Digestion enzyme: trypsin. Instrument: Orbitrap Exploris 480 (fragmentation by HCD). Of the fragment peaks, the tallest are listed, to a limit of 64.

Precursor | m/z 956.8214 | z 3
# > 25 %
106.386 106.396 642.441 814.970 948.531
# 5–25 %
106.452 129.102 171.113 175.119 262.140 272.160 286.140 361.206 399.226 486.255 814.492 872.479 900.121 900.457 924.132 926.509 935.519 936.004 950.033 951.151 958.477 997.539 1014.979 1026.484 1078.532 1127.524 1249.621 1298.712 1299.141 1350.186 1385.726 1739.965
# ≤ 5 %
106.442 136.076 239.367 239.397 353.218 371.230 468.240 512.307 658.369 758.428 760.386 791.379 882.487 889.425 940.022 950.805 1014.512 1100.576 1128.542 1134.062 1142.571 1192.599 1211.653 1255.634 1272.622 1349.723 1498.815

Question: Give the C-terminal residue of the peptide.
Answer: Lysine, written K.

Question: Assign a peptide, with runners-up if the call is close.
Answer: VATVDVQKLFADYYKTHEAQAEVDK (0.99)

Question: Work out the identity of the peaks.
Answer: 129.102 -> y1-18; 136.076 -> Imm-Y; 171.113 -> b2; 262.140 -> y2; 272.160 -> b3; 353.218 -> b4-18; 361.206 -> y3; 371.230 -> b4; 468.240 -> b5-18; 486.255 -> b5; 760.386 -> y7; 791.379 -> y13^2; 889.425 -> y8; 900.121 -> y23^3; 900.457 -> y23^3 M+1; 950.805 -> parent-18^3; 951.151 -> parent-17^3; 1026.484 -> y9; 1078.532 -> y18^2; 1127.524 -> y10; 1134.062 -> y19-17^2; 1142.571 -> y19^2; 1249.621 -> y21^2; 1255.634 -> y11; 1299.141 -> y22^2
Likely interfering peptide: AVDIISSTLAEGDRVVIR (2+), giving 175.119 -> y1; 286.140 -> b3; 399.226 -> b4; 512.307 -> b5; 642.441 -> y5; 814.492 -> y7; 1100.576 -> b11